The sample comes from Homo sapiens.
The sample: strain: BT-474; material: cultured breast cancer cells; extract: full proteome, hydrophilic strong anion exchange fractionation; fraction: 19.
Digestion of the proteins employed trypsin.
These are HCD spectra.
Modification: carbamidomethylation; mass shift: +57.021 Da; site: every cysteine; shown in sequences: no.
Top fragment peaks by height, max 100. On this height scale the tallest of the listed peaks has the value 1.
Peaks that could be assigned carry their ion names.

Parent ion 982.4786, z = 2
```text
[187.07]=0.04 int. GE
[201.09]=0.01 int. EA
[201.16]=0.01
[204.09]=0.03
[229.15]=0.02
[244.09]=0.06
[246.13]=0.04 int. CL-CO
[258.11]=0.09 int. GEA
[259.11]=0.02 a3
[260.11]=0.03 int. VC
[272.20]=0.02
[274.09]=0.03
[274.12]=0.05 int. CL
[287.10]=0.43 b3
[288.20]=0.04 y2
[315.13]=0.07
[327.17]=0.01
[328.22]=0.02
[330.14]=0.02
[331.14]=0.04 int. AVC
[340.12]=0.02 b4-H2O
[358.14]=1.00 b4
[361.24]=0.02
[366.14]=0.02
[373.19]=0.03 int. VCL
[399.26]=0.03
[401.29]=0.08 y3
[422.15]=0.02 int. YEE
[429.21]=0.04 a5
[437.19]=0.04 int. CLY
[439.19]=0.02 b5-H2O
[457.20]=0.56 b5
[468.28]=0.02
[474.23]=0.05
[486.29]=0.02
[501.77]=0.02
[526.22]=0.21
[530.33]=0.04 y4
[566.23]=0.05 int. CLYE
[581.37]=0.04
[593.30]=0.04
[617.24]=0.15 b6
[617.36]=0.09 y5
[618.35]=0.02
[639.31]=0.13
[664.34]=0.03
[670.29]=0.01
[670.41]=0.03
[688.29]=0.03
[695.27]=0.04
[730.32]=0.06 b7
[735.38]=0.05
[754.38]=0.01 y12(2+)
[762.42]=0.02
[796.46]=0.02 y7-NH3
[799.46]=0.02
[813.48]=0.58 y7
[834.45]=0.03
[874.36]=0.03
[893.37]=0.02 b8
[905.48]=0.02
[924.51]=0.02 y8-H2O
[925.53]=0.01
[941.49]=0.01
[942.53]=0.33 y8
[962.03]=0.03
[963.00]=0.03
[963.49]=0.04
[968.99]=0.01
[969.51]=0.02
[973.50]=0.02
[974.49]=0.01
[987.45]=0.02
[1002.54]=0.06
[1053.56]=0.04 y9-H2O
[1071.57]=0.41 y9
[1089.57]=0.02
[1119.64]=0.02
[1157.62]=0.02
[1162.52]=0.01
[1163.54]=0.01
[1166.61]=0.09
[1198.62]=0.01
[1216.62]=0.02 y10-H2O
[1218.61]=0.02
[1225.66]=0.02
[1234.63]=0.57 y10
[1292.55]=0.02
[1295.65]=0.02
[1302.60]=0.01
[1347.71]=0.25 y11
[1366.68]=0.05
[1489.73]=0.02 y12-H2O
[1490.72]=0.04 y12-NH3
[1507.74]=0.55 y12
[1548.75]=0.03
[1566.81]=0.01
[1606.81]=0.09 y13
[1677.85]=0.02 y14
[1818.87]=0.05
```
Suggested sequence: [Carbamyl]-GGEAVCLYEEPVSELLR, very strong
Mods: carbamylation on the N-terminus | Monoisotopic mass: 1962.9357 Da | Error: +3.5 ppm | Taxon: Homo sapiens